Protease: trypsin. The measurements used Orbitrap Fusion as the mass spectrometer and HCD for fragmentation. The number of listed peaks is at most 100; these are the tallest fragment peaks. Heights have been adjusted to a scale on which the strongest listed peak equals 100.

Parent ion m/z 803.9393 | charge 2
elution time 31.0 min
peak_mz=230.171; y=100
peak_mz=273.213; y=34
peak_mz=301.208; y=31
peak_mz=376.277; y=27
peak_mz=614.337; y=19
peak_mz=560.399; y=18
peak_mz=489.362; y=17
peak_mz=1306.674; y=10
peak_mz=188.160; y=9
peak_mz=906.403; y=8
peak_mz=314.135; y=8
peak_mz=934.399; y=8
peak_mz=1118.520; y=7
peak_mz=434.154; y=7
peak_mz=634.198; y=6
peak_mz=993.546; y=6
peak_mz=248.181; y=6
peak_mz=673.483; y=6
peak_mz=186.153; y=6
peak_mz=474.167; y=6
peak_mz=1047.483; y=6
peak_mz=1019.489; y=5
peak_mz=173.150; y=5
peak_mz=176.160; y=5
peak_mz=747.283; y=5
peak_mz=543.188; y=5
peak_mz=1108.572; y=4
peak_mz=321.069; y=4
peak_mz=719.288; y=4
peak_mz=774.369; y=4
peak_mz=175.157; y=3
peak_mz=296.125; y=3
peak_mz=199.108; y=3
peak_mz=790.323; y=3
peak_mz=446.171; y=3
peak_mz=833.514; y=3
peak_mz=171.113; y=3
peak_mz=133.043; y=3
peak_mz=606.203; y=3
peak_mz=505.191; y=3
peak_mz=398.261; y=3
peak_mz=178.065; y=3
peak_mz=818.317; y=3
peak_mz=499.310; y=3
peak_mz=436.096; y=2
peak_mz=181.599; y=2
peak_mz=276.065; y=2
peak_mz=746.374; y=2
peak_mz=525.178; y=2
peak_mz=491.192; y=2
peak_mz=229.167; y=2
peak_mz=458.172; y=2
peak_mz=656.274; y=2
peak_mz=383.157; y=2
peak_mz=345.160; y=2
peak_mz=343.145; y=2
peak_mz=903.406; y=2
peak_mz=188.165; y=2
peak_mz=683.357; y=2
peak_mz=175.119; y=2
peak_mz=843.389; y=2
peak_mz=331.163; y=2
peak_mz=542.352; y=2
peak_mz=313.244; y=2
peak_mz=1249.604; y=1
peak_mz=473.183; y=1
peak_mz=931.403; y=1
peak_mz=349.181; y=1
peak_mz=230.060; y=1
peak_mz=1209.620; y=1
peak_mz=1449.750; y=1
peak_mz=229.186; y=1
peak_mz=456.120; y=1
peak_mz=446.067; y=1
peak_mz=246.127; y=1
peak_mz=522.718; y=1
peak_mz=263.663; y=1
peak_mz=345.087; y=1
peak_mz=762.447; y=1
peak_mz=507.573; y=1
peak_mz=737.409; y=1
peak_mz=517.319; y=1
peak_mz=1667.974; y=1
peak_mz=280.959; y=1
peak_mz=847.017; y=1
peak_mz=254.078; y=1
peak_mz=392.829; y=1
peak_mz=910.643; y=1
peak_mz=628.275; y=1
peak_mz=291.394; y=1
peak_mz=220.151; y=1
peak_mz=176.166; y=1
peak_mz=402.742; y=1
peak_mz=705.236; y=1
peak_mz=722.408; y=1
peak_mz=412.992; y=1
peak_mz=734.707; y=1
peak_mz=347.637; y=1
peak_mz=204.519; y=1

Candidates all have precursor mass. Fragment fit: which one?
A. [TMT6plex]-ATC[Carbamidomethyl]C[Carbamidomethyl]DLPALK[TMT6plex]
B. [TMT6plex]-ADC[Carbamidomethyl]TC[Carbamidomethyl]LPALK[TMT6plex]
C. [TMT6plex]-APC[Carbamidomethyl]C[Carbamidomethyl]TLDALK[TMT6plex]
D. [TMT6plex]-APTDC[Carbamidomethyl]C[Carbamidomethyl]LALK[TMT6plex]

Candidate D, [TMT6plex]-APTDC[Carbamidomethyl]C[Carbamidomethyl]LALK[TMT6plex]. The b and y ions that match come to 7 for A, 7 for B, 9 for C and 17 for D.

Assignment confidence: near certain, 99%
Peak labels: {"133.043": "Imm-C(cam)", "171.113": "internal PT-CO", "199.108": "internal PT", "230.171": "intact tag", "273.213": "a1", "276.065": "internal DC[Carbamidomethyl]", "296.125": "internal PTD-H2O", "301.208": "b1", "314.135": "internal PTD", "321.069": "internal C[Carbamidomethyl]C[Carbamidomethyl]", "345.160": "internal C[Carbamidomethyl]LA", "376.277": "y1", "398.261": "b2", "434.154": "internal C[Carbamidomethyl]C[Carbamidomethyl]L", "436.096": "internal DC[Carbamidomethyl]C[Carbamidomethyl]", "474.167": "internal PTDC[Carbamidomethyl]", "489.362": "y2", "499.310": "b3", "505.191": "internal C[Carbamidomethyl]C[Carbamidomethyl]LA", "560.399": "y3", "614.337": "b4", "634.198": "internal PTDC[Carbamidomethyl]C[Carbamidomethyl]", "673.483": "y4", "746.374": "a5", "747.283": "internal PTDC[Carbamidomethyl]C[Carbamidomethyl]L", "774.369": "b5", "833.514": "y5", "906.403": "a6", "934.399": "b6", "993.546": "y6", "1019.489": "a7", "1047.483": "b7", "1108.572": "y7", "1118.520": "b8", "1209.620": "y8", "1306.674": "y9"}